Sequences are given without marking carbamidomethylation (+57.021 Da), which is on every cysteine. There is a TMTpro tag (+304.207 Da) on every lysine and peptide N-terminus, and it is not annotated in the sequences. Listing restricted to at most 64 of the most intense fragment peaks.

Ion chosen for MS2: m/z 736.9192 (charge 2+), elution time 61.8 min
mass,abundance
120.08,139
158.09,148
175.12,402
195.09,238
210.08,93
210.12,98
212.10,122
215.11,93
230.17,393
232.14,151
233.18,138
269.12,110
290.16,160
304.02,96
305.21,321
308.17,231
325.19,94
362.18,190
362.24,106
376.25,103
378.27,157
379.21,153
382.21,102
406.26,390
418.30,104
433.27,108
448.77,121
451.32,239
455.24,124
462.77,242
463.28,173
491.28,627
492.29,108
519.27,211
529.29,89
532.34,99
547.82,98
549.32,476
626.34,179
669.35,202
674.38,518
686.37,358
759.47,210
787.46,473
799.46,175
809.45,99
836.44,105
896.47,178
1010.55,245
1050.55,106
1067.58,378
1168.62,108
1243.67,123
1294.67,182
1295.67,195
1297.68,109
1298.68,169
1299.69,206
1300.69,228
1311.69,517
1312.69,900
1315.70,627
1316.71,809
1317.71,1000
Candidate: TGPNLHGLFGR - 0.99
Elemental formula: C60[13C]7H106N18[15N]2O17
Intensity explained: 52%
Backbone bonds with an ion: 9 of 10
Measured neutral mass: 1471.824 Da
Residues whose order the peaks leave open: P3-N4
Fragment matches: 175.12 y1 +R, 232.14 y2 +G, 379.21 y3 +F, 492.29 y4 +L, 549.32 y5 +G, 686.37 y6 +H, 799.46 y7 +L, 1010.55 y9 +PN, 1067.58 y10 +G, 406.26 b1 +T, 463.28 b2 +G, 674.38 b4 +PN, 787.46 b5 +L, 462.77 b6 2+ +H, 491.28 b7 2+ +G, 547.82 b8 2+ +L, 158.09 y1-NH3, 215.11 y2-NH3, 362.18 y3-NH3, 669.35 y6-NH3, 896.47 y8-NH3, 1050.55 y10-NH3, 378.27 a1, 532.34 a3, 759.47 a5, 195.09 int HG, 212.10 int PN, 269.12 int GPN, 308.17 int LHG, 325.19 int PNL, 382.21 int GPNL, 455.24 int HGLF, 519.27 int PNLHG, 120.08 Imm-F, 305.21 intact tag

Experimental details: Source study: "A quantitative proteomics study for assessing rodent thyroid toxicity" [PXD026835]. The material is from Rattus norvegicus. The sample: strain: Wistar (RjHan:WI), male; material: liver; fraction: 1. Digestion was done with trypsin. Mass spectrometer Q Exactive HF, fragmentation HCD.